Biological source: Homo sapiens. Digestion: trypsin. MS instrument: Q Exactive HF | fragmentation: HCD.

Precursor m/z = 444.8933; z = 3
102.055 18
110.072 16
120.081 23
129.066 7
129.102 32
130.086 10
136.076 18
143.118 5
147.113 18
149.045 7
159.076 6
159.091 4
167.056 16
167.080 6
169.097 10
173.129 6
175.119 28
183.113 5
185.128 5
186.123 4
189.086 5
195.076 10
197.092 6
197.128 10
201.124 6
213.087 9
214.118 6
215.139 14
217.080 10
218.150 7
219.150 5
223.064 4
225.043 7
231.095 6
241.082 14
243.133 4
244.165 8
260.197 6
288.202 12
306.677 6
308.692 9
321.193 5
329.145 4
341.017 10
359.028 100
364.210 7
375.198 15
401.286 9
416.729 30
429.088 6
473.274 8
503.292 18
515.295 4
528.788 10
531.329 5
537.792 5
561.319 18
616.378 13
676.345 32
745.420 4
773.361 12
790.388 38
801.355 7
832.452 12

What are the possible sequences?
EEEISELKAER
Confidence in the match: 0.99

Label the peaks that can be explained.
  102.055 a1
  175.119 y1
  231.095 a2
  241.082 b2-H2O
  308.692 y5++
  364.210 y6-H2O++
  375.198 y3
  416.729 y7++
  473.274 y8++
  503.292 y4
  528.788 y9-H2O++
  537.792 y9++
  616.378 y5
  745.420 y6
  832.452 y7

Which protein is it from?
Liprin-alpha-4 (PPFIA4, O75335), residues 98 to 108; number of other genes with the same peptide: 1.

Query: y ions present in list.
y1, y3, y4, y5, y6, y7, y8 and y9.

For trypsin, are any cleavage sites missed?
Cleavage was missed after K8, for a total of 1.

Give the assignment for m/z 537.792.
m/z 537.792 is assigned as y9++, that is, the last 9 residues (EISELKAER), charge 2+.